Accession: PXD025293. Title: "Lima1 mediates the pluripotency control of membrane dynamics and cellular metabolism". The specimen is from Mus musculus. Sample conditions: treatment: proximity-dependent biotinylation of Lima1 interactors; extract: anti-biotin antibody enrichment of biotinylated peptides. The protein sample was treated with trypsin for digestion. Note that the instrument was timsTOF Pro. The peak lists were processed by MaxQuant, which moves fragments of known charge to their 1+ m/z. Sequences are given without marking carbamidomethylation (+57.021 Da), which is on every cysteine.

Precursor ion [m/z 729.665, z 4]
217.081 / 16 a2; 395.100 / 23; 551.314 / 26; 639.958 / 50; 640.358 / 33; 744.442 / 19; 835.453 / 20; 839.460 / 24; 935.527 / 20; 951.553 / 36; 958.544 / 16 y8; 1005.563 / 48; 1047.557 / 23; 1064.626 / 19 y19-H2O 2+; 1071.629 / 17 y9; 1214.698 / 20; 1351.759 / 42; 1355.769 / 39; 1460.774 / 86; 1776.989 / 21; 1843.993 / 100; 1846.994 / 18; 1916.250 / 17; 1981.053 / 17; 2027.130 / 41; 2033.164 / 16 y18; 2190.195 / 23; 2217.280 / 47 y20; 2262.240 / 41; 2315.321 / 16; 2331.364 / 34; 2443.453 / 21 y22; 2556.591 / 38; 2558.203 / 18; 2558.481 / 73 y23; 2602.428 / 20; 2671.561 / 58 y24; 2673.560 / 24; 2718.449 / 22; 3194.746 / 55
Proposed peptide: DEIDLLALHQAGQLTLILVDHHILPK 0.90
Modifications: none
Molecular formula: C133H219N35O38
Theoretical neutral mass: 2914.6280 Da
Intensity explained: 22%
Backbone bonds with an ion: 7 of 25
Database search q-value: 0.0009
From protein: Exopolyphosphatase PRUNE1 (Prune1, Q8BIW1)
Organism: Mus musculus
Stretches of unproven order: D1-E2, A7-L8, H9-I17, V19-K26